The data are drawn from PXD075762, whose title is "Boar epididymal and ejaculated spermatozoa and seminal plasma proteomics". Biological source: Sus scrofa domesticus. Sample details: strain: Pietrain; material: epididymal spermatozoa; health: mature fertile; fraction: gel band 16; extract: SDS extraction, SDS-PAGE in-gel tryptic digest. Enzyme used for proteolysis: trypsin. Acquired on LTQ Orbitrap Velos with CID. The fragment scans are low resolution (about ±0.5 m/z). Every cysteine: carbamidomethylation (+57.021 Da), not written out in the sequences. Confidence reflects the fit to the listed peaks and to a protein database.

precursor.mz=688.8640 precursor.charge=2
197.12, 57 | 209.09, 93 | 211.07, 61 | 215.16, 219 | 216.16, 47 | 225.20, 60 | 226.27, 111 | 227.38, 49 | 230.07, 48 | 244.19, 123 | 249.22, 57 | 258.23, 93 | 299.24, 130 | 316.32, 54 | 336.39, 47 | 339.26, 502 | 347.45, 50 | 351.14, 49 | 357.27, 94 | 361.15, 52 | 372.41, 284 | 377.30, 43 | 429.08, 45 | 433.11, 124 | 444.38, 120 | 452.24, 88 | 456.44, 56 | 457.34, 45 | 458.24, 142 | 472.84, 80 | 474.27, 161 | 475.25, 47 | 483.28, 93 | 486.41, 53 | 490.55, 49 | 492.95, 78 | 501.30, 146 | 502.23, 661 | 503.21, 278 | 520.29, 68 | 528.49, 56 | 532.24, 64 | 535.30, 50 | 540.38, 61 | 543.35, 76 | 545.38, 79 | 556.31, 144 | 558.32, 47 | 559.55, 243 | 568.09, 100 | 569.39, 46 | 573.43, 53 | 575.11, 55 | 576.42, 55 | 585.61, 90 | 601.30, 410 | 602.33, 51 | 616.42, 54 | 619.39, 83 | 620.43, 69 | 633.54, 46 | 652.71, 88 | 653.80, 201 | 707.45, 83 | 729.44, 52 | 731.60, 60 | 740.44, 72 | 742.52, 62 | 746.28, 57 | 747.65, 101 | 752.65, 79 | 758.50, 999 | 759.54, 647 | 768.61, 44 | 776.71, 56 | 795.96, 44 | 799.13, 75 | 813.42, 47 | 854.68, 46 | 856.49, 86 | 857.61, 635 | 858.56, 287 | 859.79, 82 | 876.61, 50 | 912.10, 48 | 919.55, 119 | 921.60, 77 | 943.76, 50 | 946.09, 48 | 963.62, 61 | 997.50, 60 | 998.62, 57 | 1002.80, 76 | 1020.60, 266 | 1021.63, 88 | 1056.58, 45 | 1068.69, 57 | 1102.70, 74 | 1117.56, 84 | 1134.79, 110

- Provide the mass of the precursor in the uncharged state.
  In daltons, 1375.713, from (m/z − 1.00728) × 2.

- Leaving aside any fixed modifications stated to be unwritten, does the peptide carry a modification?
  Nope.

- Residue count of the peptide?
  Residues: 11.

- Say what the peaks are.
  m/z 244.19: y2 +PK
m/z 372.41: y3 +K
m/z 501.30: y4 +E
m/z 758.50: y6 +AW
m/z 857.61: y7 +V
m/z 1020.60: y8 +Y
m/z 1134.79: y9 +N
m/z 568.09: y9++
m/z 357.27: b3 +ELN
m/z 520.29: b4 +Y
m/z 619.39: b5 +V
m/z 876.61: b7 +AW
m/z 226.27: y2-H2O
m/z 483.28: y4-H2O
m/z 740.44: y6-H2O
m/z 225.20: b2-H2O
m/z 339.26: b3-H2O
m/z 502.23: b4-H2O
m/z 601.30: b5-H2O
m/z 215.16: a2
m/z 858.56: y7 13C
m/z 1021.63: y8 13C

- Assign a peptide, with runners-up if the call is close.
  ELNYVAWEKPK
Probability: 0.99
Close rivals: nothing close